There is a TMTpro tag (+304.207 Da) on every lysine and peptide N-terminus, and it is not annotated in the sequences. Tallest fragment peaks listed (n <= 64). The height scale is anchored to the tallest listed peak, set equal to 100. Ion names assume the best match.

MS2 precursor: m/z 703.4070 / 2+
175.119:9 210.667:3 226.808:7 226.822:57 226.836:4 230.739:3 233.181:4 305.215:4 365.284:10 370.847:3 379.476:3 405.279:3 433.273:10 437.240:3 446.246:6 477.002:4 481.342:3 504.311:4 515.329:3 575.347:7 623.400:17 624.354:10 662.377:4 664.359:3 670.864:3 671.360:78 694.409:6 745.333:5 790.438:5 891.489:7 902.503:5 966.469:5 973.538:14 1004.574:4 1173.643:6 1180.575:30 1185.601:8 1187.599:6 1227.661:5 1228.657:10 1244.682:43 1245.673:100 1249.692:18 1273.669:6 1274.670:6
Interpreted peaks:
  175.119 y1
  305.215 tag ion
  405.279 a1
  433.273 b1
  504.311 b2
  515.329 y4
  575.347 b3
  662.377 b4
  694.409 parent-H2O(2+)
  790.438 b5
  891.489 b6
  902.503 y8
  973.538 y9
  1004.574 b7
Ranking: {"QAASQTLQVR": 0.90}
PTMs: only the fixed ones | Matched intensity: 15% | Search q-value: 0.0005 | Order not fixed by the main ion series: Q8-V9

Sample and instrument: Proteolysis: trypsin. The peptides were measured on Orbitrap Fusion Lumos.